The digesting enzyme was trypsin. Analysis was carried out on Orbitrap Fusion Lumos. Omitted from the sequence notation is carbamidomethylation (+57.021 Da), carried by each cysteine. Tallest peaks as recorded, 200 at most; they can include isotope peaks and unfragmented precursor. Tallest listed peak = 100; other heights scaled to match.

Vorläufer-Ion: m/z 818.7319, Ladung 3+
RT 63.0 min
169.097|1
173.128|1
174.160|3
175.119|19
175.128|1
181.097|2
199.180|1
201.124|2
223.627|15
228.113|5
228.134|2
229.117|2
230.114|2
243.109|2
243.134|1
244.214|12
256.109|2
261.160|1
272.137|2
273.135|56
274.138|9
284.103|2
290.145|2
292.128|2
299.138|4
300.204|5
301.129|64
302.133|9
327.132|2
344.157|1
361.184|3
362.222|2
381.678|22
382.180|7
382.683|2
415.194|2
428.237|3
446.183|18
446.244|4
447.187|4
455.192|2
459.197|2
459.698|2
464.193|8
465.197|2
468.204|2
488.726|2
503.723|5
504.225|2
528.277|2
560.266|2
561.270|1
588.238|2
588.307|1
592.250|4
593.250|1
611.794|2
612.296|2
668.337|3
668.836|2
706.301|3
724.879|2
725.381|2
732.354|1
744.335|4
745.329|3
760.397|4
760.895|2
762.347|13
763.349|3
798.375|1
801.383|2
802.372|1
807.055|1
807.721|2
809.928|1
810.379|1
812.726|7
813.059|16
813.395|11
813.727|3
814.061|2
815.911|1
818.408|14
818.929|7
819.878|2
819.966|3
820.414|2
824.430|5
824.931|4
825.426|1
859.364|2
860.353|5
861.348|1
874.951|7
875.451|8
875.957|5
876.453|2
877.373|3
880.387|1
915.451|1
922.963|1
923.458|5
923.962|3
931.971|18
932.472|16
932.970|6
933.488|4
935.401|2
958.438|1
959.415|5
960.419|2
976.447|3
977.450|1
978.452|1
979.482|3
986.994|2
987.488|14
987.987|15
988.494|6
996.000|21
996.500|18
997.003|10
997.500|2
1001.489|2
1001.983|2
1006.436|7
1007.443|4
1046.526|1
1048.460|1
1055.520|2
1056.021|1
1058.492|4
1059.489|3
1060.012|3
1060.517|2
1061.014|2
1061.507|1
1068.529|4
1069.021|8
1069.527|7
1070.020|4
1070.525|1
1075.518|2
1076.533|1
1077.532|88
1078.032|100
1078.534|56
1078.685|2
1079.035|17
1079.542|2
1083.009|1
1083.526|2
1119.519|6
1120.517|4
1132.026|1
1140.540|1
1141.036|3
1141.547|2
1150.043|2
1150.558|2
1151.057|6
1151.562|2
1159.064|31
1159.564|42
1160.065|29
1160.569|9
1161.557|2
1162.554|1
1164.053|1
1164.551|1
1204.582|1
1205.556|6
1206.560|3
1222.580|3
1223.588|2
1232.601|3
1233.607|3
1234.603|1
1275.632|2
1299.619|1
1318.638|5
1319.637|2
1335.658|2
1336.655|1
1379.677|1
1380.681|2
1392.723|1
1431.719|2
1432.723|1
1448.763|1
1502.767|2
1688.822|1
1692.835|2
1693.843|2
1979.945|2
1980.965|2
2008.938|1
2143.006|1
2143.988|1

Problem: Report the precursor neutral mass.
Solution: 2453.174 Da; that is (m/z − 1.00728) times 3.

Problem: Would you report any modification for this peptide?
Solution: No modifications to list.

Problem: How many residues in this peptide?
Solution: It contains 20 residues.

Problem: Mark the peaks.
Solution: [(175.119, "y1"), (290.145, "y2"), (446.244, "y3"), (223.627, "y3++"), (762.347, "y6"), (381.678, "y6++"), (877.373, "y7"), (976.447, "y8"), (488.726, "y8++"), (1075.518, "y9"), (1222.580, "y10"), (611.794, "y10++"), (1335.658, "y11"), (668.337, "y11++"), (724.879, "y12++"), (760.397, "y13++"), (824.430, "y14++"), (874.951, "y15++"), (931.971, "y16++"), (996.000, "y17++"), (1077.532, "y18++"), (1159.064, "y19++"), (301.129, "b2"), (464.193, "b3"), (592.250, "b4"), (706.301, "b5"), (935.401, "b7"), (468.204, "b7++"), (1006.436, "b8"), (503.723, "b8++"), (1119.519, "b9"), (560.266, "b9++"), (1232.601, "b10"), (1379.677, "b11"), (1692.835, "b14"), (2008.938, "b17"), (1140.540, "b19++"), (272.137, "y2-H2O"), (428.237, "y3-H2O"), (744.335, "y6-H2O"), (745.329, "y6-NH3"), (859.364, "y7-H2O"), (860.353, "y7-NH3"), (958.438, "y8-H2O"), (959.415, "y8-NH3"), (1058.492, "y9-NH3"), (1204.582, "y10-H2O"), (1205.556, "y10-NH3"), (1318.638, "y11-NH3"), (1431.719, "y12-NH3"), (1502.767, "y13-NH3"), (815.911, "y14-NH3++"), (922.963, "y16-H2O++"), (923.458, "y16-NH3++"), (986.994, "y17-H2O++"), (987.488, "y17-NH3++"), (1068.529, "y18-H2O++"), (1069.021, "y18-NH3++"), (446.183, "b3-H2O"), (459.197, "b7-H2O++"), (1132.026, "b19-NH3++"), (273.135, "a2"), (812.726, "parent-H2O+++"), (813.059, "parent-NH3+++"), (230.114, "internal TQ"), (243.109, "internal QN"), (261.160, "internal IF"), (292.128, "internal YQ"), (299.138, "internal YY-CO"), (302.133, "internal VDS"), (327.132, "internal YY"), (344.157, "internal QNT"), (415.194, "internal NTQA"), (455.192, "internal YYQ"), (274.138, "a2 isotope"), (382.180, "y6++ isotope"), (382.683, "y6++ 2nd isotope"), (447.187, "b3-H2O isotope"), (459.698, "b7-H2O++ isotope"), (465.197, "b3 isotope"), (504.225, "b8++ isotope"), (593.250, "b4 isotope"), (612.296, "y10++ isotope"), (668.836, "y11++ isotope"), (725.381, "y12++ isotope"), (760.895, "y13++ isotope"), (763.349, "y6 isotope"), (813.395, "parent-NH3+++ isotope"), (813.727, "parent-NH3+++ 2nd isotope"), (814.061, "parent-NH3+++ 3rd isotope"), (824.931, "y14++ isotope"), (825.426, "y14++ 2nd isotope"), (875.451, "y15++ isotope"), (875.957, "y15++ 2nd isotope"), (876.453, "y15++ 3rd isotope"), (923.962, "y16-NH3++ isotope"), (932.472, "y16++ isotope"), (932.970, "y16++ 2nd isotope"), (960.419, "y8-NH3 isotope"), (977.450, "y8 isotope"), (978.452, "y8 2nd isotope"), (987.987, "y17-NH3++ isotope"), (988.494, "y17-NH3++ 2nd isotope"), (996.500, "y17++ isotope"), (997.003, "y17++ 2nd isotope"), (997.500, "y17++ 3rd isotope"), (1007.443, "b8 isotope"), (1059.489, "y9-NH3 isotope"), (1069.527, "y18-NH3++ isotope"), (1070.020, "y18-NH3++ 2nd isotope"), (1070.525, "y18-NH3++ 3rd isotope"), (1078.032, "y18++ isotope"), (1078.534, "y18++ 2nd isotope"), (1079.035, "y18++ 3rd isotope"), (1120.517, "b9 isotope"), (1141.036, "b19++ isotope"), (1141.547, "b19++ 2nd isotope"), (1159.564, "y19++ isotope"), (1160.065, "y19++ 2nd isotope"), (1160.569, "y19++ 3rd isotope"), (1206.560, "y10-NH3 isotope"), (1223.588, "y10 isotope"), (1233.607, "b10 isotope"), (1234.603, "b10 2nd isotope"), (1319.637, "y11-NH3 isotope"), (1336.655, "y11 isotope"), (1380.681, "b11 isotope"), (1432.723, "y12-NH3 isotope"), (1693.843, "b14 isotope")]

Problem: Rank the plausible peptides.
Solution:
1. HYYQNTQAIIFVVDSNDRDR (secure, 99%)

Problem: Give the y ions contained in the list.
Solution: y1, y2, y3, y6, y7, y8, y9, y10, y11, y12, y13, y14, y15, y16, y17, y18 and y19.

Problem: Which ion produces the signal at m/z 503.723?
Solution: That peak, m/z 503.723, is b8++: the first 8 residues (HYYQNTQA), charge 2+.